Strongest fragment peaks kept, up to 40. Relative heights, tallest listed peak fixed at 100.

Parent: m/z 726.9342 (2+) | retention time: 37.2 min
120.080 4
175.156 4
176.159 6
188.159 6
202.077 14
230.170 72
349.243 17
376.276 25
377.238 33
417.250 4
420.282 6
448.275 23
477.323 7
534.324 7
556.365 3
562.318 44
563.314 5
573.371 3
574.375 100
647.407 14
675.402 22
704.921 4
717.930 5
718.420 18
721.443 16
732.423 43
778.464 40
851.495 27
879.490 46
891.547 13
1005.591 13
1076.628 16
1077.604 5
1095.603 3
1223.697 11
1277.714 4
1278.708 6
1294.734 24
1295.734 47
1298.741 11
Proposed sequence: [TMT6plex]-FANLGFPTK[TMT6plex] [99%]
Modified residues: a TMT 6/10/11-plex tag on the N-terminus and a TMT 6/10/11-plex tag on K9
Molecular formula: C64[13C]8H111N13[15N]2O16
Precursor error: -0.3 ppm
Explained intensity: 80%
Bonds covered: 8 of 8
Protein: Fe-S cluster assembly protein SufD (sufD, A0A411DU65)
Location: 34-42
Assigned peaks: {"574.375": "y3", "230.170": "whole tag", "879.490": "b6", "562.318": "b3", "732.423": "b5", "778.464": "y5", "377.238": "b1", "851.495": "a6", "376.276": "y1", "448.275": "b2", "675.402": "b4", "718.420": "parent-NH3^2+", "349.243": "a1", "721.443": "y4", "1076.628": "y8", "647.407": "a4", "1005.591": "y7", "891.547": "y6", "477.323": "y2", "534.324": "a3", "420.282": "a2", "717.930": "parent-H2O^2+", "120.080": "immonium F", "556.365": "y3-H2O"}

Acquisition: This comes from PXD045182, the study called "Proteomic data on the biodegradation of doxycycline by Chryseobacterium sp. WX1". organism=Chryseobacterium sp. P567. Recorded for this sample: strain: WX1; material: cells; time: 24 h; medium: doxycycline degradation medium. The sample was digested using trypsin. Tandem mass spectra were obtained on Orbitrap Exploris 480 by means of HCD fragmentation.